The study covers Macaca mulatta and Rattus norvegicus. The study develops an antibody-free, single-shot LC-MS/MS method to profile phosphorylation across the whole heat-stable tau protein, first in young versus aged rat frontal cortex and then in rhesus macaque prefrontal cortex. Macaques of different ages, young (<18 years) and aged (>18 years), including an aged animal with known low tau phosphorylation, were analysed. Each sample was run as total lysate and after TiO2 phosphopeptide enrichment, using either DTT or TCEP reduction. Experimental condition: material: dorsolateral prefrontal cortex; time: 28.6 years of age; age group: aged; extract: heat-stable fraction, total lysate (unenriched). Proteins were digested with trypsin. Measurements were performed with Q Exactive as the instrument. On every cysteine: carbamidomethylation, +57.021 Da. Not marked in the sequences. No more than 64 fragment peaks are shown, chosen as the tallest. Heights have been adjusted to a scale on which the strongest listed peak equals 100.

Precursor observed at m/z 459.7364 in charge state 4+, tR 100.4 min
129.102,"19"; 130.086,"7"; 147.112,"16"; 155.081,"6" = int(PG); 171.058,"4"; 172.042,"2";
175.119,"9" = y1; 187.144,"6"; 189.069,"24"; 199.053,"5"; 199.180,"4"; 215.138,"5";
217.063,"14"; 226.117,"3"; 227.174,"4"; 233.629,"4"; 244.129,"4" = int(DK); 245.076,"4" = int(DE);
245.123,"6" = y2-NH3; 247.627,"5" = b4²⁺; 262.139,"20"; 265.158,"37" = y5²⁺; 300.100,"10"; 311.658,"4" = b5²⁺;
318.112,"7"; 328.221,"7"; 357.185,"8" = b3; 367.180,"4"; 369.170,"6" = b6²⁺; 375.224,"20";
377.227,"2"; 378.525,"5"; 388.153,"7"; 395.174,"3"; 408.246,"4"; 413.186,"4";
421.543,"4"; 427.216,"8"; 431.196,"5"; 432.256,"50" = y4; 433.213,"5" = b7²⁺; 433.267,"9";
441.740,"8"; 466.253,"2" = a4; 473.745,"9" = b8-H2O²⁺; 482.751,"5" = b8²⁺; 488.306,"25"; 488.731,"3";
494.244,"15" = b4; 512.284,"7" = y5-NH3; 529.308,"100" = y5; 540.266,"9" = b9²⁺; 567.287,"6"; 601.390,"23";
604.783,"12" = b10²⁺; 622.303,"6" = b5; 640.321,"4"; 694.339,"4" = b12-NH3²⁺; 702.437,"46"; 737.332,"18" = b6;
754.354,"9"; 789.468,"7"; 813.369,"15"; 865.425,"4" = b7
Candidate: RAEHQDKVDEVPGLSR, 0.90
Mods: none
Molecular formula: C76H126N26O27
Explained intensity: 47%
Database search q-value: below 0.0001